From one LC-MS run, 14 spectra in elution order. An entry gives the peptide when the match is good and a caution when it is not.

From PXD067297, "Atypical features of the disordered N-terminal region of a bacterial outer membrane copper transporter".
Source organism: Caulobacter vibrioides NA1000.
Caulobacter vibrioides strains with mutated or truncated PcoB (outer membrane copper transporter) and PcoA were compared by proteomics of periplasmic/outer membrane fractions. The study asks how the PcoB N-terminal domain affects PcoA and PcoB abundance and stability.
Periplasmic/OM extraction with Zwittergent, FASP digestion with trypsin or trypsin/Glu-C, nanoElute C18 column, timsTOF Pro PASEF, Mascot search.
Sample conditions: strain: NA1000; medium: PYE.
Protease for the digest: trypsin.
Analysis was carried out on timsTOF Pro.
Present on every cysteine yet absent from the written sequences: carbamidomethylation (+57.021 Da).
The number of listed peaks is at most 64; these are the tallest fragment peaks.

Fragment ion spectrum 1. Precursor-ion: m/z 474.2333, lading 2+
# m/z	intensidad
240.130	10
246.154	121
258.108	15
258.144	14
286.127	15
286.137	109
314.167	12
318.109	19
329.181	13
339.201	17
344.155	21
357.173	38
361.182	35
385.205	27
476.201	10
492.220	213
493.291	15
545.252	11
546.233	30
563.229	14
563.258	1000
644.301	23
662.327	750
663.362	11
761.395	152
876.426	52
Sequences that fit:
* EVGVSDWR (prob. 0.45)
* EGVVSDWR (prob. 0.05)
These differ by one swap of neighbours.
Annotation, assuming the first: {"y4": 563.258, "y5": 662.327, "b3": 286.137, "b4": 385.205, "y4-H2O": 545.252, "y4-NH3": 546.233, "a3": 258.144}

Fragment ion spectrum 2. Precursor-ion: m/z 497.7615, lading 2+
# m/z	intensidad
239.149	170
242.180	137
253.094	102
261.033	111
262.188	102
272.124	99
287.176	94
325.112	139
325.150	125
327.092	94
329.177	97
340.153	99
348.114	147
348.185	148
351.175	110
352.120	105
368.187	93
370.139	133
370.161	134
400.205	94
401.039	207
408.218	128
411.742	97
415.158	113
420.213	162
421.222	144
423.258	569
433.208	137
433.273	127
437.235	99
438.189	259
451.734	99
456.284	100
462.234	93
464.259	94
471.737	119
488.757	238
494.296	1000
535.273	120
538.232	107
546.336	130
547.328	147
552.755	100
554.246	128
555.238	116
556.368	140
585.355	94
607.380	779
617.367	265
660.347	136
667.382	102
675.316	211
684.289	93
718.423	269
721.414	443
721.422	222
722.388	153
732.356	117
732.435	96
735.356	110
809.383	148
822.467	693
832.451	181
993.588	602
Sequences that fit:
* GDTNIAYLK (prob. 0.99)
Elemental formula: C44H71N11O15
Theoretical neutral mass: 993.5131 Da
Annotation: {"y3": 423.258, "y4": 494.296, "y5": 607.380, "y6": 721.422, "y7": 822.467, "y7++": 411.742, "b4-H2O": 370.139, "b6-NH3": 555.238, "prec-H2O++": 488.757, "int NIAY": 462.234}

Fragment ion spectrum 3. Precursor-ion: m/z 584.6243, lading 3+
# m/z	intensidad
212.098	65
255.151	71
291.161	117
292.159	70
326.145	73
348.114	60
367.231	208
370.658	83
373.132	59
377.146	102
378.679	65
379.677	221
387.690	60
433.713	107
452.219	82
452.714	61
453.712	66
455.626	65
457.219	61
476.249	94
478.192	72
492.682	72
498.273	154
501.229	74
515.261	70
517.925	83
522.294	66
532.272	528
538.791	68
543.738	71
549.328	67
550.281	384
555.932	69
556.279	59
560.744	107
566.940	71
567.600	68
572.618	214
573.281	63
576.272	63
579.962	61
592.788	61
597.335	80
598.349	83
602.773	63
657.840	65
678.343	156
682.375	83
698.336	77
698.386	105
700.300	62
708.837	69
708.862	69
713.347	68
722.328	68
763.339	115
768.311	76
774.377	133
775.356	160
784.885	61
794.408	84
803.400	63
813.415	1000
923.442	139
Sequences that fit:
* MPGVLVTDFNQGTTSGK (prob. 0.90)
Elemental formula: C75H122N20O26S
Theoretical neutral mass: 1750.8560 Da
Annotation: {"y3": 291.161, "y6": 550.281, "y7": 678.343, "b5": 498.273, "b6": 597.335, "b7": 698.386, "b8": 813.415, "y6-H2O": 532.272, "y8-H2O": 774.377, "y8-NH3": 775.356, "y8-H2O++": 387.690, "int PGVL": 367.231, "int DFN": 377.146, "int TDFN": 478.192}

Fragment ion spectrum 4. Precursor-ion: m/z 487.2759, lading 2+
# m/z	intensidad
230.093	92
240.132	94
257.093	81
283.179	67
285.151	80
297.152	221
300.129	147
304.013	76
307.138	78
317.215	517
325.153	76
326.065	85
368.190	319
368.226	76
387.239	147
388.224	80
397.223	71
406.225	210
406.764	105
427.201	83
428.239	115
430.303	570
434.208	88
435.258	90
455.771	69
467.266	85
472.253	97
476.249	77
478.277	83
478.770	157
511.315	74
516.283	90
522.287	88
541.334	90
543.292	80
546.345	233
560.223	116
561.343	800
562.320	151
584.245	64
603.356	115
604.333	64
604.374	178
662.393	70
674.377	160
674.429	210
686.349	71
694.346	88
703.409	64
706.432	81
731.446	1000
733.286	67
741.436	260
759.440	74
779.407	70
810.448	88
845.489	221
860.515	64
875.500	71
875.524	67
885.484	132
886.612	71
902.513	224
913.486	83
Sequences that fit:
* AGNGIMIGLK (prob. 0.99)
Elemental formula: C42H76N12O12S
Theoretical neutral mass: 972.5426 Da
Annotation: {"y3": 317.215, "y4": 430.303, "y5": 561.343, "y6": 674.429, "y7": 731.446, "y8": 845.489, "y9": 902.513, "b4": 300.129, "y9-NH3": 885.484, "prec-H2O++": 478.277, "prec-NH3++": 478.770}

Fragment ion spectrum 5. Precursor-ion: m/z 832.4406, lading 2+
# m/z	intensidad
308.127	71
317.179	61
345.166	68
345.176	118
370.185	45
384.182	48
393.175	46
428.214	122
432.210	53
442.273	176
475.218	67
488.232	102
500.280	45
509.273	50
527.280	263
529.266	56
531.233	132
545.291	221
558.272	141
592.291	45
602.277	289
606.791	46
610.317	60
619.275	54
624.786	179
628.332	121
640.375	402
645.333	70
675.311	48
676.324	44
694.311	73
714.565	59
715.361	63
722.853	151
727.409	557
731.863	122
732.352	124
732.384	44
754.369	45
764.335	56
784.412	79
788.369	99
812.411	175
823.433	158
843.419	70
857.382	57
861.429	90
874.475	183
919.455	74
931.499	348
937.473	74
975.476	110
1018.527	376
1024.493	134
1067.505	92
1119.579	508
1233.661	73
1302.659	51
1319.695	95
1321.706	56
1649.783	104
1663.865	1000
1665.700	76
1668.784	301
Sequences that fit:
* TSGVSLTSGFSPTPVAR (prob. 0.99)
Elemental formula: C72H118N20O25
Theoretical neutral mass: 1662.8577 Da
Annotation: {"y4": 442.273, "y6": 640.375, "y7": 727.409, "y8": 874.475, "y9": 931.499, "y10": 1018.527, "y11": 1119.579, "y13": 1319.695, "b4": 345.176, "b5": 432.210, "b6": 545.291, "b11": 1024.493, "y13-NH3": 1302.659, "b6-H2O": 527.280, "b7-H2O": 628.332, "b8-H2O": 715.361, "b10-H2O": 919.455, "a4": 317.179, "prec-H2O++": 823.433, "prec": 1663.865, "int TSGF": 393.175}

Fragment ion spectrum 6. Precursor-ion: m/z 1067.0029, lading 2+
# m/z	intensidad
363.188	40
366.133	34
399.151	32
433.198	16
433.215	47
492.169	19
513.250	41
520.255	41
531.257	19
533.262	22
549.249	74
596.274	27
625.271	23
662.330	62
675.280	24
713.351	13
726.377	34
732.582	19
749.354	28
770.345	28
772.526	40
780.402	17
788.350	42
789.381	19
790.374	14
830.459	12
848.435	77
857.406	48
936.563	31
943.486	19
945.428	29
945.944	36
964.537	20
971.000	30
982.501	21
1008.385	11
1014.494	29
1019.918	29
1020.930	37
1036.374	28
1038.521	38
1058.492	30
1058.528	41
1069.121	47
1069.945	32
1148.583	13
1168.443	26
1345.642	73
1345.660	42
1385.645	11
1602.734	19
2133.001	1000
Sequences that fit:
* MITGQEQPDDGIVSIDAGMR (prob. 0.90)
Elemental formula: C87H145N25O33S2
Theoretical neutral mass: 2131.9878 Da
Annotation: {"y3": 363.188, "y5": 549.249, "y6": 662.330, "y7": 749.354, "y8": 848.435, "y13": 1345.642, "y15": 1602.734, "b5": 531.257, "b7": 788.350, "y9-H2O": 943.486, "y16-NH3++": 857.406, "b5-H2O": 513.250, "b7-H2O": 770.345, "prec-NH3++": 1058.492, "prec": 2133.001}

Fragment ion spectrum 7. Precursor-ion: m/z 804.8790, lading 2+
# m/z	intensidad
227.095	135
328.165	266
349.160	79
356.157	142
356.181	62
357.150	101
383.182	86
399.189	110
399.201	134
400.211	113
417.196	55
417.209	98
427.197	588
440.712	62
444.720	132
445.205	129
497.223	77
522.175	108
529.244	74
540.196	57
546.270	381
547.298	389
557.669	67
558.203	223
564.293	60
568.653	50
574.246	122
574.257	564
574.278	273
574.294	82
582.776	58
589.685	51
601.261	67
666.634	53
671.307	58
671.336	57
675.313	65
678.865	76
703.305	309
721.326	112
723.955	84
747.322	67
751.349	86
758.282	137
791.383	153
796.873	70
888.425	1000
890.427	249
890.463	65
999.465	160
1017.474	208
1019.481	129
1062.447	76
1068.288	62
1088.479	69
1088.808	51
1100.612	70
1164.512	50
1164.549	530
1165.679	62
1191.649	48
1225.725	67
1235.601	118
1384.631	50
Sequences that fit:
* EPFAFEPEDTDAIK (prob. 0.90)
Elemental formula: C73H105N15O26
Theoretical neutral mass: 1607.7355 Da
Annotation: {"y5": 547.298, "y7": 791.383, "y8": 888.425, "y8++": 444.720, "y9": 1017.474, "y10": 1164.549, "y10++": 582.776, "y11": 1235.601, "b4": 445.205, "b6": 721.326, "b9": 1062.447, "y9-H2O": 999.465, "b3-H2O": 356.157, "b4-H2O": 427.197, "b5-H2O": 574.257, "b6-H2O": 703.305, "int PEDTD": 558.203}

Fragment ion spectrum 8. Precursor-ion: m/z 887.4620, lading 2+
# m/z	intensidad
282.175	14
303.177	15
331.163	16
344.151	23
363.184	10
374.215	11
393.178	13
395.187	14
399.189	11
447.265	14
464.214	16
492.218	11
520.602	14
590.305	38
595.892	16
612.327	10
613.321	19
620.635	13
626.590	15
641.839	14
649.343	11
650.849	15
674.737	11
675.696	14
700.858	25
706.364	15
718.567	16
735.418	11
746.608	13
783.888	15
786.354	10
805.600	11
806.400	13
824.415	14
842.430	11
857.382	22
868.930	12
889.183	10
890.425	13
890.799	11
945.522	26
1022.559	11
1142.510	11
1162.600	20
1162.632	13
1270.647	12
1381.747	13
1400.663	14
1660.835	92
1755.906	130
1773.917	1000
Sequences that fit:
* LPYTHSGVLASALAMDK (prob. 0.90)
Elemental formula: C79H128N20O24S
Theoretical neutral mass: 1772.9131 Da
Annotation: {"y3": 393.178, "y4": 464.214, "y8": 806.400, "y12": 1162.600, "y14++": 700.858, "y16": 1660.835, "b14": 1381.747, "y8-NH3++": 395.187, "b12-H2O++": 590.305, "prec": 1773.917}

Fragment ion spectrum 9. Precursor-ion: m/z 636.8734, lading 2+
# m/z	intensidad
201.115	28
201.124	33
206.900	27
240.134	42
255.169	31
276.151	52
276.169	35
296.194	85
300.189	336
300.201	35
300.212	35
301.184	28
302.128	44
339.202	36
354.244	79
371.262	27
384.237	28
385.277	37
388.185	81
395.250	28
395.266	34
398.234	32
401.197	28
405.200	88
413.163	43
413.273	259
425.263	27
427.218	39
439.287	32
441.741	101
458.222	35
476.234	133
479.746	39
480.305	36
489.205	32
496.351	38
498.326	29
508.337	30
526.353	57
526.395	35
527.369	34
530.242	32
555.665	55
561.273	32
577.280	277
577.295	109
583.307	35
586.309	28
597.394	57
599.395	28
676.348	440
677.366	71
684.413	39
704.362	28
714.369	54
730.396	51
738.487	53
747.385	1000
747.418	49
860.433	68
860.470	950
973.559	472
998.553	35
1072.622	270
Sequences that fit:
* SIVLLAVTAEEK (prob. 0.99)
Elemental formula: C57H101N13O19
Theoretical neutral mass: 1271.7337 Da
Annotation: {"y2": 276.151, "y3": 405.200, "y4": 476.234, "y5": 577.280, "y6": 676.348, "y7": 747.385, "y8": 860.470, "y9": 973.559, "y10": 1072.622, "b2": 201.124, "b3": 300.189, "b4": 413.273, "b5": 526.353, "b6": 597.394, "y4-H2O": 458.222, "b4-H2O": 395.266, "a4": 385.277}

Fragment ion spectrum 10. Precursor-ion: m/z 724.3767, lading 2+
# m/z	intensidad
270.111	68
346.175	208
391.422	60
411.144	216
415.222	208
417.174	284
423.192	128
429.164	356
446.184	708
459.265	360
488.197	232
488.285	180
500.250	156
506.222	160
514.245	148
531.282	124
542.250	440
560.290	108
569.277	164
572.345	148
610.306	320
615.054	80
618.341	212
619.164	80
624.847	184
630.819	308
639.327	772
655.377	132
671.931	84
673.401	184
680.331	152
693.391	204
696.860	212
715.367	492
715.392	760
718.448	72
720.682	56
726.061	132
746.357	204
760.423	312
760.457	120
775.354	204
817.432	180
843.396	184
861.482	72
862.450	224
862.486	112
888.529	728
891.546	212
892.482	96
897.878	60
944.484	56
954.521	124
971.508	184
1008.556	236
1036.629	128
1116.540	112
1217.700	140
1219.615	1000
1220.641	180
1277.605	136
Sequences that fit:
* GLGPDFTSTLLNGR (prob. 0.99)
Elemental formula: C63H102N18O21
Theoretical neutral mass: 1446.7467 Da
Annotation: {"y4": 459.265, "y5": 572.345, "y6": 673.401, "y7": 760.423, "y8": 861.482, "y9": 1008.556, "y11": 1220.641, "y12++": 639.327, "b8": 775.354, "y6-H2O": 655.377, "y12-NH3++": 630.819, "b6-H2O": 569.277, "prec-H2O++": 715.367, "int GPD": 270.111, "int GPDF": 417.174}

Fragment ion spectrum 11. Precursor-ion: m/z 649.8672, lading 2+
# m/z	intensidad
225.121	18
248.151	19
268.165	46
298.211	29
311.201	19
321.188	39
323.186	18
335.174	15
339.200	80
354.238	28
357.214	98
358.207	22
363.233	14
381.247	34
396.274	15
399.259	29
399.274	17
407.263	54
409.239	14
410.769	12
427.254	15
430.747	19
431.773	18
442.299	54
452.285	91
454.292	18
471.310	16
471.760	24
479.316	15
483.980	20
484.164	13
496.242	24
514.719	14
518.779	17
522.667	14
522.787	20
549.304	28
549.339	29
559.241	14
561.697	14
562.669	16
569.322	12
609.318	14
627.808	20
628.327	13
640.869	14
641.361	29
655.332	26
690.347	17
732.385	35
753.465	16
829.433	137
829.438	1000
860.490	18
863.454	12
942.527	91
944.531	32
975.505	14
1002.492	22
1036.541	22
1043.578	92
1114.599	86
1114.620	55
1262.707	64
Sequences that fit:
* ALATLPSLDELR (prob. 0.90)
Elemental formula: C57H99N15O19
Theoretical neutral mass: 1297.7242 Da
Annotation: {"y6": 732.385, "y7": 829.438, "y8": 942.527, "y8++": 471.760, "y9": 1043.578, "y10": 1114.620, "b4": 357.214, "y5-NH3": 628.327, "y10-NH3++": 549.304, "b4-H2O": 339.200, "b5-H2O": 452.285, "b6-H2O": 549.339, "prec-H2O++": 640.869, "prec-NH3++": 641.361, "int LATL": 399.259, "int PSLDEL": 655.332}

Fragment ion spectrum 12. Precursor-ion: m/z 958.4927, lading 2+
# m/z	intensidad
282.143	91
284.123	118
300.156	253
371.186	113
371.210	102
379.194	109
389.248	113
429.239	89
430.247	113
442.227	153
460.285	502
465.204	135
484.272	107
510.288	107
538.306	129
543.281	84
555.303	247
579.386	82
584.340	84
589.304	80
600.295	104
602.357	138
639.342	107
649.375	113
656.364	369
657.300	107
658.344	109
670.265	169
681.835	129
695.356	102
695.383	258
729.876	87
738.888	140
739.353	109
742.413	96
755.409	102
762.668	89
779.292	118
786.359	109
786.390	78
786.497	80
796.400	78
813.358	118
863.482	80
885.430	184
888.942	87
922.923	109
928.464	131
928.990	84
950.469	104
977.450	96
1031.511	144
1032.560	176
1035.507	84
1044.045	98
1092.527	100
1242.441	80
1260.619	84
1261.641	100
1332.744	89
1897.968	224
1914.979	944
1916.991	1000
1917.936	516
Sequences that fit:
* AALADLTGGDPAFNAAALTR (prob. 0.90)
Elemental formula: C83H134N24O28
Theoretical neutral mass: 1914.9799 Da
Annotation: {"y3": 389.248, "y4": 460.285, "y6": 602.357, "y8": 863.482, "y13": 1260.619, "b5": 442.227, "b6": 555.303, "b7": 656.364, "b10": 885.430, "y6-H2O": 584.340, "y16-H2O++": 786.390, "b8-H2O": 695.383, "b12-H2O": 1035.507, "int DPA": 284.123, "int LAD": 300.156}

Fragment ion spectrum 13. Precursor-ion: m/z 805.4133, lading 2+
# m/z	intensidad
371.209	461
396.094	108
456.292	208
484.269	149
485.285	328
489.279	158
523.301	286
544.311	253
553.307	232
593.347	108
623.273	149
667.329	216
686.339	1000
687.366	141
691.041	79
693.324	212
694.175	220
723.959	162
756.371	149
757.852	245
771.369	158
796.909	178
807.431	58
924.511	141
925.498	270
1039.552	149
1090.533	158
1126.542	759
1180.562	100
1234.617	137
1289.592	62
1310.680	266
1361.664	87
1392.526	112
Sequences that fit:
* LDAALSDPAYASLFR (prob. 0.90)
Elemental formula: C73H112N18O23
Theoretical neutral mass: 1608.8148 Da
Annotation: {"y5": 593.347, "y8": 924.511, "y10": 1126.542, "y12": 1310.680, "b5": 484.269, "b7": 686.339, "b6-H2O": 553.307, "prec-NH3++": 796.909}

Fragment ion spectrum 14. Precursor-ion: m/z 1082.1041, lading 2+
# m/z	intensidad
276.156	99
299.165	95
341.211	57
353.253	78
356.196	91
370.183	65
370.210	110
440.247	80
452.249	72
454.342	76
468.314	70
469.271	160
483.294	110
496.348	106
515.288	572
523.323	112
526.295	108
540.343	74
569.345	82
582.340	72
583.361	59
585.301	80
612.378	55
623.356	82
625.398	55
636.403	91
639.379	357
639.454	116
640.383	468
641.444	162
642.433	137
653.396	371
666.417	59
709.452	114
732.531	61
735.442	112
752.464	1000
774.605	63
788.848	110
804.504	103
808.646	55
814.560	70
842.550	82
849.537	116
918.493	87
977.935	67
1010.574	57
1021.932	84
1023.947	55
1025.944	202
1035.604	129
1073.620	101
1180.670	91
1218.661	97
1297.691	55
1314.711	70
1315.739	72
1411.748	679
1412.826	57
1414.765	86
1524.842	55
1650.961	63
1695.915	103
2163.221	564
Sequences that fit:
* LGQAVVALPPGSFLQAVPAAEK (prob. 0.90)
Elemental formula: C100H163N25O28
Theoretical neutral mass: 2162.2099 Da
Annotation: {"y2": 276.156, "y5": 515.288, "y10": 1073.620, "y13": 1314.711, "y14": 1411.748, "y15": 1524.842, "b4": 370.210, "b5": 469.271, "b7": 639.379, "b8": 752.464, "y13-NH3": 1297.691, "b5-NH3": 452.249, "b8-NH3": 735.442, "prec": 2163.221, "int GQAV": 356.196}